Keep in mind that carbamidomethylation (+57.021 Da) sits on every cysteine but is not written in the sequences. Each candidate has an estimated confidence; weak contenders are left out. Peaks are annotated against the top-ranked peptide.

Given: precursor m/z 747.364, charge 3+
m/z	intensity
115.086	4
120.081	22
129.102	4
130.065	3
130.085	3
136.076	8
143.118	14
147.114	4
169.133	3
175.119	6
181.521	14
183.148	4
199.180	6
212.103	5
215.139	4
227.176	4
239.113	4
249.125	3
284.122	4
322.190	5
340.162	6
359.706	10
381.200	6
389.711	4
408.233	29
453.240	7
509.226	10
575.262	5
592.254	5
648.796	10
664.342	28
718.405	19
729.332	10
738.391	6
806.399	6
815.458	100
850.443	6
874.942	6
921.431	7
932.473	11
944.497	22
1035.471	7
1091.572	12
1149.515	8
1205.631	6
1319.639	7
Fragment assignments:
imm F 120.081
y1 175.119
a2 183.148
int. NP 212.103
y2 322.190
int. PQN 340.162
y5^2 359.706
y6^2 408.233
b4 453.240
b6 664.342
y5 718.405
y6 815.458
b8 921.431
y7 944.497
b9 1035.471
y8 1091.572
b10 1149.515
y10 1319.639
Top hit: IPQNPNPCNNFEPPWLFR - 99%
Elemental formula: C103H146N28O27S
Theoretical neutral mass: 2239.0633 Da
Matched intensity: 64%
Cleavages seen: 10 of 17
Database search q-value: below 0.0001
Protein: Thioredoxin domain-containing protein (KIW84_063695, A0A9D4W8A5)
Order taken from the database: I1-N4, P5-N6, P7-C8, P14-L16

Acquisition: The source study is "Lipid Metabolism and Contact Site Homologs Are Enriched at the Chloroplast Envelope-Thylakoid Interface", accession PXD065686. organism=Lathyrus oleraceus. Conditions of this sample: material: chloroplast membrane fraction; extract: sucrose gradient membrane fraction, in-gel tryptic digest. Digest: trypsin. The measurements were made on Orbitrap Eclipse.